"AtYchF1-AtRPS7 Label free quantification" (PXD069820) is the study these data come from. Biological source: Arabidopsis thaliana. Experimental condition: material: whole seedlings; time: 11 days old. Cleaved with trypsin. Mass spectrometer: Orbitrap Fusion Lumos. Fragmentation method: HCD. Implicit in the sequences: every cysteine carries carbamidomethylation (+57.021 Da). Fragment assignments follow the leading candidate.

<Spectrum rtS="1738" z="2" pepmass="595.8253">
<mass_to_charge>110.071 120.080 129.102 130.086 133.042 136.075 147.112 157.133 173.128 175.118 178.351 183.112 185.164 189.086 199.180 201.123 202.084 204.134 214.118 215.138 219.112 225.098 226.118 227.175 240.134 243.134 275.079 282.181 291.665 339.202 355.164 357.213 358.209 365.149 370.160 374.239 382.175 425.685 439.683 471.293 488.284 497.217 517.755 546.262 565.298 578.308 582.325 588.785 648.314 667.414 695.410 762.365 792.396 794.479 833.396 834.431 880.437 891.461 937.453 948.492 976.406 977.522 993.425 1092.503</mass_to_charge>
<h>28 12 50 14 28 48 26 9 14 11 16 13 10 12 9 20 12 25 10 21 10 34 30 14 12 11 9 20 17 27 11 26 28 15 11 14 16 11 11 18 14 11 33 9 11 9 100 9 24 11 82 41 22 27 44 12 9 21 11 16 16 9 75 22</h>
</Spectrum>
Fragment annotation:
| m/z | ion |
|---|---|
| 147.112 | y1 +K |
| 358.209 | y3 +PN |
| 792.396 | y7 |
| 891.461 | y8 +V |
| 201.123 | b2 +VT |
| 129.102 | y1-H2O |
| 130.086 | y1-NH3 |
| 183.112 | b2-H2O |
| 282.181 | b3-H2O |
| 173.128 | a2 |
| 136.075 | imm. Y |
Call: VTVVGYVDPNK
Estimated probability: 0.99
Modifications: none | Elemental formula: C54H87N13O17 | Calculated mass: 1189.6343 Da | Precursor mass error: +1.5 ppm | Backbone bonds with an ion: 5 of 10 | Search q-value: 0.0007 | Protein match: Heavy metal-associated isoprenylated plant protein 26 (HIPP26, Q9SZN7) | Protein positions: 65-75 | Taxon: Arabidopsis thaliana